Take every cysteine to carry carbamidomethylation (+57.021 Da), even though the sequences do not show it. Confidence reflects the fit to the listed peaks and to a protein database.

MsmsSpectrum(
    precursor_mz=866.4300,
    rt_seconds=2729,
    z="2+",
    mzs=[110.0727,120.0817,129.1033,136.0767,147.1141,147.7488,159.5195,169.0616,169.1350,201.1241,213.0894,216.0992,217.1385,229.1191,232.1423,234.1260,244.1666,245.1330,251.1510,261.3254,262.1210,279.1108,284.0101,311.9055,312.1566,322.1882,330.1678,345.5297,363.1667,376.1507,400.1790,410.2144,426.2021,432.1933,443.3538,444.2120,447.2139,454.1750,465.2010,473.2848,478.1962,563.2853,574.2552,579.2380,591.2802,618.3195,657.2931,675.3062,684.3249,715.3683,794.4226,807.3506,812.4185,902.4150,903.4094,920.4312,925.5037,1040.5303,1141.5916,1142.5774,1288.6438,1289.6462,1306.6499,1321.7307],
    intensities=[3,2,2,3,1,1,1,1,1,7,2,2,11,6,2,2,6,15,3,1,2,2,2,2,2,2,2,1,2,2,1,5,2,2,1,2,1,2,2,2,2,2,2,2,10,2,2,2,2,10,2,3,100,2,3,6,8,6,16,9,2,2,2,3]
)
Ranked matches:
1) DLTNFTDIPPGGVEEK - 99%
PTMs: none
Monoisotopic mass: 1730.8363 Da
Protein match: Enoyl-CoA delta isomerase 2 (ECI2, O75521)
Order taken from the database: D1-L2, G11-E15
Explained peaks: 120.0817 -> Imm-F | 129.1033 -> y1-H2O | 147.1141 -> y1 | 201.1241 -> a2 | 216.0992 -> internal-TN | 229.1191 -> b2 | 234.1260 -> internal-NF-CO | 262.1210 -> internal-NF | 312.1566 -> b3-H2O | 330.1678 -> b3 | 363.1667 -> internal-TNF | 426.2021 -> b4-H2O | 444.2120 -> b4 | 478.1962 -> internal-NFTD | 563.2853 -> a5 | 574.2552 -> b5-NH3 | 591.2802 -> b5 | 618.3195 -> y6 | 675.3062 -> b6-NH3 | 715.3683 -> y7 | 807.3506 -> b7 | 812.4185 -> y8 | 902.4150 -> b8-H2O | 903.4094 -> b8-NH3 | 920.4312 -> b8 | 925.5037 -> y9 | 1040.5303 -> y10 | 1141.5916 -> y11 | 1288.6438 -> y12 | 1289.6462 -> y12 iso1

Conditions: Sample origin: Homo sapiens. Ion dissociation was performed by HCD.